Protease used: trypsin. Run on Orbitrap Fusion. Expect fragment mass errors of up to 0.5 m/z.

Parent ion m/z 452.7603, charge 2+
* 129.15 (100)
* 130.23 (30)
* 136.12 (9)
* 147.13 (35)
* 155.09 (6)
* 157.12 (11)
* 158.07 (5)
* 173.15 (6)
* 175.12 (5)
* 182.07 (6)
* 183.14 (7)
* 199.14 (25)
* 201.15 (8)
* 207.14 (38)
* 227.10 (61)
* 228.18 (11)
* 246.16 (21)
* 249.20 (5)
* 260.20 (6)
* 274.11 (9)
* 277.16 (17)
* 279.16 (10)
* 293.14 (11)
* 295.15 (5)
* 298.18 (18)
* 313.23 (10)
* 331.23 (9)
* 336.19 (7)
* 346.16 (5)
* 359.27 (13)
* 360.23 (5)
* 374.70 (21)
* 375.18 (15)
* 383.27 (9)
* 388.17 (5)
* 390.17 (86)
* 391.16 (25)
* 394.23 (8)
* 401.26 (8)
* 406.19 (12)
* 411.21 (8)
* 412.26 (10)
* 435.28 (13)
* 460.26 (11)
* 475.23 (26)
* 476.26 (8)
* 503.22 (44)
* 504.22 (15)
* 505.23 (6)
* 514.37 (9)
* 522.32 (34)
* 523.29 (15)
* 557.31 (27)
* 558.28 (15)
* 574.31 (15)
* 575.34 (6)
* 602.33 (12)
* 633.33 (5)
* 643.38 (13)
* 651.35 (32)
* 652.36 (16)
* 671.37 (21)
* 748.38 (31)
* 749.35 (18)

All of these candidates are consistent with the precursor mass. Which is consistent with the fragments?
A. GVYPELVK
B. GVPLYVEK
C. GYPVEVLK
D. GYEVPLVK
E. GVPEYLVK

Select E (GVPEYLVK). Number of matched b and y ions: 7 for A, 6 for B, 3 for C, 4 for D and 9 for E.

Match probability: 99%
Peaks accounted for:
129.15 a2 or y1-H2O
136.12 Imm-Y
147.13 y1
157.12 b2
246.16 y2
359.27 y3
374.70 y6²⁺
383.27 b4
522.32 y4
523.29 y4 iso1
633.33 y5-H2O
651.35 y5
652.36 y5 iso1
748.38 y6
749.35 y6 iso1